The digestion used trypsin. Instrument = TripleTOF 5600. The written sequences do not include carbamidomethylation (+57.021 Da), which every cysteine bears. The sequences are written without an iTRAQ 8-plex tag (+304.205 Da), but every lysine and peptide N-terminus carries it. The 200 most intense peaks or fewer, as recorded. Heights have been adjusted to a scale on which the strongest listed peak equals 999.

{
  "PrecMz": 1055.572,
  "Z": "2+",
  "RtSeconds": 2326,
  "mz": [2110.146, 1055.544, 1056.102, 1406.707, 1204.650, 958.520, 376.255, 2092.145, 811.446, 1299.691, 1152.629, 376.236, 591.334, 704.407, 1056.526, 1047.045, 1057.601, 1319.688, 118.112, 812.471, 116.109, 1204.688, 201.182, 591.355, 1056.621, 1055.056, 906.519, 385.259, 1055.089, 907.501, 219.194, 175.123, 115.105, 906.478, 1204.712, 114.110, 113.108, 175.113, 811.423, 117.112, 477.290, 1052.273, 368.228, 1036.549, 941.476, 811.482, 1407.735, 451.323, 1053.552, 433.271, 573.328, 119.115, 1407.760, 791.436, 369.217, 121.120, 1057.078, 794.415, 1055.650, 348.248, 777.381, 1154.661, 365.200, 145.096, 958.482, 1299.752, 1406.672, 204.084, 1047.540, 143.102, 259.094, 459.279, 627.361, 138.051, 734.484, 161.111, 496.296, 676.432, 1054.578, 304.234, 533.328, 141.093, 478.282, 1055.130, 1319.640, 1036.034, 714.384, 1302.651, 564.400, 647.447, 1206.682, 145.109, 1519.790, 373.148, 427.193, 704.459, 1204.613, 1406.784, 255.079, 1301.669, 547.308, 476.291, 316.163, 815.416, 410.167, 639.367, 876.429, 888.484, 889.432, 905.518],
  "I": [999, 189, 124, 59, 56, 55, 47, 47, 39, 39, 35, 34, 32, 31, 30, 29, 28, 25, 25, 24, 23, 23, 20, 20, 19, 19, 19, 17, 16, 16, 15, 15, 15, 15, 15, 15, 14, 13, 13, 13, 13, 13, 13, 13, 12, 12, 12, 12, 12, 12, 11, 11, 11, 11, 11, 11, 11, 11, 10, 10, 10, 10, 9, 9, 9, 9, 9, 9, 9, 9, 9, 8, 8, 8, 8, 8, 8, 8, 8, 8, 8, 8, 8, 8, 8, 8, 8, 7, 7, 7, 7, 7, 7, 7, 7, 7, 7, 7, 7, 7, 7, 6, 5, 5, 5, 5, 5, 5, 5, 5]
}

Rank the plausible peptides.
ATNISDFVFPSNQPLR, 99%

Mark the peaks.
reporter ion = 113.108 | reporter ion = 114.110 | reporter ion = 115.105 | reporter ion = 116.109 | reporter ion = 117.112 | reporter ion = 118.112 | reporter ion = 119.115 | reporter ion = 121.120 | y3-NH3 = 368.228 | b1 = 376.255 | y3 = 385.259 | int. PSNQ = 427.193 | b2-H2O = 459.279 | b2 = 477.290 | y4-NH3 = 496.296 | b3-H2O = 573.328 | b3 = 591.334 | y5 = 627.361 | y6 = 714.384 | y7-NH3 = 794.415 | y7 = 811.446 | b6-H2O = 888.484 | b6 = 906.478 | y8-NH3 = 941.476 | y8 = 958.520 | precursor-NH3²⁺ = 1047.045 | precursor-NH3²⁺ isotope = 1047.540 | b7 = 1053.552 | y9 = 1057.601 | b8 = 1152.629 | y10 = 1204.650 | b9 = 1299.691 | y11-H2O = 1301.669 | y11-NH3 = 1302.651 | y11 = 1319.688 | y12 = 1406.707 | y13 = 1519.790

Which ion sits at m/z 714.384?
m/z 714.384 is identified as y6, representing the last 6 residues (SNQPLR), charge 1+.

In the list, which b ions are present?
b1, b2, b3, b6, b7, b8 and b9.

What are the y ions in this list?
y3, y5, y6, y7, y8, y9, y10, y11, y12 and y13.

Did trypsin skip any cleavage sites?
No missed sites.